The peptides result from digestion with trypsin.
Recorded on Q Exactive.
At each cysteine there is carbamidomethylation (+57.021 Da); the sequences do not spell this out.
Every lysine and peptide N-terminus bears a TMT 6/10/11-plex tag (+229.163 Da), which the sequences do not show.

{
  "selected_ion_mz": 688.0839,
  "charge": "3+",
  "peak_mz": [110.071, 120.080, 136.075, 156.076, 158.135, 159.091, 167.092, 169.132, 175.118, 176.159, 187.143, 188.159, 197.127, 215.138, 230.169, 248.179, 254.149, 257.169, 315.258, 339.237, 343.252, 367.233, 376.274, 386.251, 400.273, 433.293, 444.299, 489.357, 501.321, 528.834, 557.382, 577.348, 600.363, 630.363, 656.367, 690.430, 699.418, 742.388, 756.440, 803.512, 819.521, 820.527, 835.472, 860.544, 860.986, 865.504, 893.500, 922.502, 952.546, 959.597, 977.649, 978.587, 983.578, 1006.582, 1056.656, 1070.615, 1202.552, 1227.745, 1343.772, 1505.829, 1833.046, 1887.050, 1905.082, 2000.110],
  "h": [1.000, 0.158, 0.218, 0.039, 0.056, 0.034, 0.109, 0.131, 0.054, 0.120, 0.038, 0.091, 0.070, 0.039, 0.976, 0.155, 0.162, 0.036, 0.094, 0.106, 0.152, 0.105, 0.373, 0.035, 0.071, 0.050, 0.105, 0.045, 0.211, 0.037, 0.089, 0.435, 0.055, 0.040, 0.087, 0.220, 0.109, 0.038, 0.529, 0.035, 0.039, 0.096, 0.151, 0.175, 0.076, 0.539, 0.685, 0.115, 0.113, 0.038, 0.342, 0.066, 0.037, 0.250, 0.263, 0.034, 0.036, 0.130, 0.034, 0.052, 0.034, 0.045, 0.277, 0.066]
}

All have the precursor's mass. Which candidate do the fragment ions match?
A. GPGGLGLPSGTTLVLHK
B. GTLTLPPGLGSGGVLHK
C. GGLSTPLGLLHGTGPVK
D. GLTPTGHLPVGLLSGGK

D fits best. Matched ions (b and y): 2 for A, 5 for B, 1 for C and 15 for D.

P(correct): 98%
Annotation: 110.071 is imm. H, 230.169 is whole tag, 893.500 is b7, 865.504 is a7, 756.440 is b6, 577.348 is y4, 376.274 is y1, 1056.656 is y9, 1006.582 is b8, 690.430 is y5, 501.321 is b3, 254.149 is internal PVG, 169.132 is internal PV-CO, 699.418 is b5, 367.233 is internal LPVG, 400.273 is b2, 197.127 is internal PV, 978.587 is a8, 433.293 is y2, 630.363 is b11^2, 215.138 is internal LT, 187.143 is internal LT-CO, 959.597 is y8, 528.834 is y9^2, 803.512 is y6